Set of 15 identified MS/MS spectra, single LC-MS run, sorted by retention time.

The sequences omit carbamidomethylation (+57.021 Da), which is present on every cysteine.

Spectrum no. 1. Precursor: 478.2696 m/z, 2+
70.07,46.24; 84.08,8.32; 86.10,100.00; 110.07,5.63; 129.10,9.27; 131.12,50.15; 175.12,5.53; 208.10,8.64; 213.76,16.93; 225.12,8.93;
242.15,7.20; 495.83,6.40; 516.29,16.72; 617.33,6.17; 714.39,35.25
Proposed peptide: LQPTGAGVGR
Confidence in the match: 90%
Labelled peaks: P immonium at 70.07; L/I immonium at 86.10; y1 at 175.12; b2-NH3 at 225.12; b2 at 242.15; y6 at 516.29; y7 at 617.33; y8 at 714.39

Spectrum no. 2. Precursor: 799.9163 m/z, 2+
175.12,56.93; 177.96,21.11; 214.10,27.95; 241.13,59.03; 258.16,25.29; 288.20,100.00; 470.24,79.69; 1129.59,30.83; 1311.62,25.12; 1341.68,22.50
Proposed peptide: TRPDGQGGVVGTGELR
Confidence in the match: 90%
Labelled peaks: y1 at 175.12; b2-NH3 at 241.13; b2 at 258.16; y2 at 288.20; b4 at 470.24; y12 at 1129.59; b14 at 1311.62; y14 at 1341.68

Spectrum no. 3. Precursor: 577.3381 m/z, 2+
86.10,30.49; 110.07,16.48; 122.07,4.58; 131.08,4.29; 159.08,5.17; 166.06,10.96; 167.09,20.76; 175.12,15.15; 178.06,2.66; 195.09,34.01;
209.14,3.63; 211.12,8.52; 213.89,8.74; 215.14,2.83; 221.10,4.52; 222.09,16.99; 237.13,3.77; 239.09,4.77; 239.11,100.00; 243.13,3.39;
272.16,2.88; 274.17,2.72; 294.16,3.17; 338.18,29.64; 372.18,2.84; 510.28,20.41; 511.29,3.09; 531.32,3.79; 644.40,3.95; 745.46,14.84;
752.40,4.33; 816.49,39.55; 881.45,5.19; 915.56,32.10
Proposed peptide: THVATIVASVR
Confidence in the match: 99%
Labelled peaks: L/I immonium at 86.10; H immonium at 110.07; int AS-CO at 131.08; int AS at 159.08; y1 at 175.12; int HV-CO at 209.14; a2 at 211.12; int TI at 215.14; b2-H2O at 221.10; int HV at 237.13; b2 at 239.11; int VAT at 272.16; b3 at 338.18; y5 at 531.32; y7 at 745.46; y8 at 816.49; y9 at 915.56

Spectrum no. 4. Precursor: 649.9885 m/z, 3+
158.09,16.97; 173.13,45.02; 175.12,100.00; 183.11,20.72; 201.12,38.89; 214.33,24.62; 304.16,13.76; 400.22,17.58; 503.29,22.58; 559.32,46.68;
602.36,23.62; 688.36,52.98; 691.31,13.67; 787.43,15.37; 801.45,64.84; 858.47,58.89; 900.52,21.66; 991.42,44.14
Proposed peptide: FRDGSQENGVAVEAAIER
Confidence in the match: 90%
Labelled peaks: y1-NH3 at 158.09; y1 at 175.12; y2 at 304.16; y3-NH3 at 400.22; y5 at 559.32; y6 at 688.36; b6 at 691.31; y7 at 787.43; y8 at 858.47; b9 at 991.42
Likely co-fragmented peptide: VTAQVAQVGASLR/2 at m/z 650.37, with b2 at 201.12; y5 at 503.29; y6 at 602.36; y8 at 801.45; y9 at 900.52

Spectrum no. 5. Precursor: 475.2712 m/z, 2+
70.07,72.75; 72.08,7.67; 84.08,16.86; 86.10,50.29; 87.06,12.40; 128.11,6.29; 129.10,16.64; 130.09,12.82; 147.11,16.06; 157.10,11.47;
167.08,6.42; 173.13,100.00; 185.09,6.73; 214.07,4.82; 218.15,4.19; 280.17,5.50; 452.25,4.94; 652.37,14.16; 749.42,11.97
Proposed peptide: SLPSLYAAK
Confidence in the match: 99%
Labelled peaks: P immonium at 70.07; K-NH3 immonium at 84.08; L/I immonium at 86.10; y1-H2O at 129.10; y1-NH3 at 130.09; y1 at 147.11; int PS-CO at 157.10; int PS-H2O at 167.08; a2 at 173.13; int PS at 185.09; y2 at 218.15; b3-H2O at 280.17; y4 at 452.25; y6 at 652.37; y7 at 749.42

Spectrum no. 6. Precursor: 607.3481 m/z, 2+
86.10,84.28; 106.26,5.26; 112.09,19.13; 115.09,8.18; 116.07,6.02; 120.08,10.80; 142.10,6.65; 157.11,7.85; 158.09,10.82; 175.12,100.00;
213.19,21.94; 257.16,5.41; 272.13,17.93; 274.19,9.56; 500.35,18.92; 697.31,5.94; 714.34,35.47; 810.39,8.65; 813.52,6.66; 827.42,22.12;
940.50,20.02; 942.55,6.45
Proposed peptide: RDELAEIIVR
Confidence in the match: 99%
Labelled peaks: L/I immonium at 86.10; R-NH3 immonium at 112.09; y1-H2O at 157.11; y1-NH3 at 158.09; y1 at 175.12; y2-NH3 at 257.16; b2 at 272.13; y2 at 274.19; y4 at 500.35; b6-NH3 at 697.31; b6 at 714.34; b7-NH3 at 810.39; y7 at 813.52; b7 at 827.42; b8 at 940.50; y8 at 942.55

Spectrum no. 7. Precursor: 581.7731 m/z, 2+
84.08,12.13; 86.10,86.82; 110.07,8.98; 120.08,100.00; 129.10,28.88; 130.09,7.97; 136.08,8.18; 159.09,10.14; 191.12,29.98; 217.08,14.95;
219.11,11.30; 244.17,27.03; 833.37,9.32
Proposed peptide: TDIDWDELR
Confidence in the match: 90%
Labelled peaks: L/I immonium at 86.10; W immonium at 159.09; b2 at 217.08; y6 at 833.37

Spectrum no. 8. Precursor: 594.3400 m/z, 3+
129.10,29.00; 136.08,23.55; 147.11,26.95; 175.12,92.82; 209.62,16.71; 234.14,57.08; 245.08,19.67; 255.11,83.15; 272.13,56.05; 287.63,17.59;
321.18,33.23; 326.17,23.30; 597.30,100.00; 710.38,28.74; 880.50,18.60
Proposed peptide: DRPLDILGEGTAVIRR
Confidence in the match: 90%
Labelled peaks: y1 at 175.12; b2-NH3 at 255.11; b2 at 272.13; b5 at 597.30; b6 at 710.38; b8 at 880.50

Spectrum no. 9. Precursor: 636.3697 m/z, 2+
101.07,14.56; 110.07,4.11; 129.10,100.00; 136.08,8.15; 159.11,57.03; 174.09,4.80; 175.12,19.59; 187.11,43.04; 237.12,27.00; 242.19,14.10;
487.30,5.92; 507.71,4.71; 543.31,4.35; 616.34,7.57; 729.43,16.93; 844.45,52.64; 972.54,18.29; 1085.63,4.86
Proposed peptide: SVLKDIEQAIR
Confidence in the match: 99%
Labelled peaks: Q immonium at 101.07; a2 at 159.11; y1 at 175.12; b2 at 187.11; int LK at 242.19; y4 at 487.30; b5 at 543.31; y5 at 616.34; y6 at 729.43; y7 at 844.45; y8 at 972.54; y9 at 1085.63

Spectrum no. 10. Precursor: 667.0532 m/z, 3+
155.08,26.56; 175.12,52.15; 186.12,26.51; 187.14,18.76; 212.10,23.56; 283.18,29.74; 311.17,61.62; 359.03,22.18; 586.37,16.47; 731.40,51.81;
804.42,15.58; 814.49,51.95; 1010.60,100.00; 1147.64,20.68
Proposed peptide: GKPGGVLSGVHPVDLAAGVLR
Confidence in the match: 90%
Labelled peaks: int PG at 155.08; y1 at 175.12; b2 at 186.12; int PGG at 212.10; b3 at 283.18; int PGGV at 311.17; y6 at 586.37; y8 at 814.49; y10 at 1010.60; y11 at 1147.64

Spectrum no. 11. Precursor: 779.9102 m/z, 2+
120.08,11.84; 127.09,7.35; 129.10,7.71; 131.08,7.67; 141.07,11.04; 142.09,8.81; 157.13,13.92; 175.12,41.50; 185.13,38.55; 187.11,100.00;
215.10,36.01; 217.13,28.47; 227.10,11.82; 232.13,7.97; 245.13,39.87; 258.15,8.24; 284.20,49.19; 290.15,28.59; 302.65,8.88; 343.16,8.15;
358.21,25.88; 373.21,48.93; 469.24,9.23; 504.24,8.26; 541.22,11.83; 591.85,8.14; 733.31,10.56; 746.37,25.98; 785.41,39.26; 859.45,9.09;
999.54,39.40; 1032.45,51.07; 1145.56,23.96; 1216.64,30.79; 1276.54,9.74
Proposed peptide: DVQPFLIANSTPEK
Confidence in the match: 90%
Labelled peaks: F immonium at 120.08; y1-H2O at 129.10; a2 at 187.11; b2 at 215.10; y2-H2O at 258.15; b3 at 343.16; int PFL at 358.21; y3 at 373.21; y7 at 746.37; y8 at 859.45; y11 at 1216.64

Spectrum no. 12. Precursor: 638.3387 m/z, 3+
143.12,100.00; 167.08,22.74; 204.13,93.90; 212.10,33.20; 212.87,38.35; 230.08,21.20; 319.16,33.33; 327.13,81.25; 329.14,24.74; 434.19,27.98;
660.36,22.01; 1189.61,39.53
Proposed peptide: GLPNDVKPGDFLLIDDGK
Confidence in the match: 90%
Labelled peaks: a2 at 143.12; y2 at 204.13; int PN at 212.10; int ND at 230.08; y3 at 319.16; int PND at 327.13; int NDV at 329.14; y4 at 434.19; y6 at 660.36; y11 at 1189.61

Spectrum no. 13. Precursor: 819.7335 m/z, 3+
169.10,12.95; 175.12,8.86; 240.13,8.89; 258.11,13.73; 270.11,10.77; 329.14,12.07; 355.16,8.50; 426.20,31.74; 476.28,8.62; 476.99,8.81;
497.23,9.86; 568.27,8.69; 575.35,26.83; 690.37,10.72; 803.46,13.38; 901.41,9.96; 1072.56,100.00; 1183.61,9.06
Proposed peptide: AADPAAADAFDAAVQPGDLDVISTR
Confidence in the match: 99%
Labelled peaks: int PA at 169.10; y1 at 175.12; int PAA at 240.13; b3 at 258.11; int PGD at 270.11; int AAAD at 329.14; b4 at 355.16; b5 at 426.20; y4 at 476.28; b6 at 497.23; b7 at 568.27; y5 at 575.35; y6 at 690.37; y7 at 803.46; b10 at 901.41; y10 at 1072.56; y11-NH3 at 1183.61

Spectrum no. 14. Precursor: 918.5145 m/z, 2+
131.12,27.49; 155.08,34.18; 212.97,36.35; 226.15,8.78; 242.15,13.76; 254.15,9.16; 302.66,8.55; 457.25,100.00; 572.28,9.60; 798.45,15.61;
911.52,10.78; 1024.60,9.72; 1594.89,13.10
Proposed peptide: LQPGVSTELLILDPQGR
Confidence in the match: 90%
Labelled peaks: int PG at 155.08; b2 at 242.15; int PGV at 254.15; y4 at 457.25; y5 at 572.28; y7 at 798.45; y8 at 911.52; y9 at 1024.60; y15 at 1594.89

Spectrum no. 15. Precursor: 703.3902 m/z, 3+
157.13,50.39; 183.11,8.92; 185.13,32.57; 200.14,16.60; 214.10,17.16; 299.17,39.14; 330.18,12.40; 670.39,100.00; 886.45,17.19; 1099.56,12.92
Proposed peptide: LANLFSLLHNVTDPAEVVR
Confidence in the match: 90%
Labelled peaks: a2 at 157.13; b2 at 185.13; b3 at 299.17; y6 at 670.39; y8 at 886.45; y10 at 1099.56

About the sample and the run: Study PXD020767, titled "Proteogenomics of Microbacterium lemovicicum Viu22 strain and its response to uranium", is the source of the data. Source organism: Microbacterium sp. LEw-1055. Experimental condition: strain: Viu22. Proteolytic enzyme: trypsin. What were the spectra measured on? Q Exactive HF.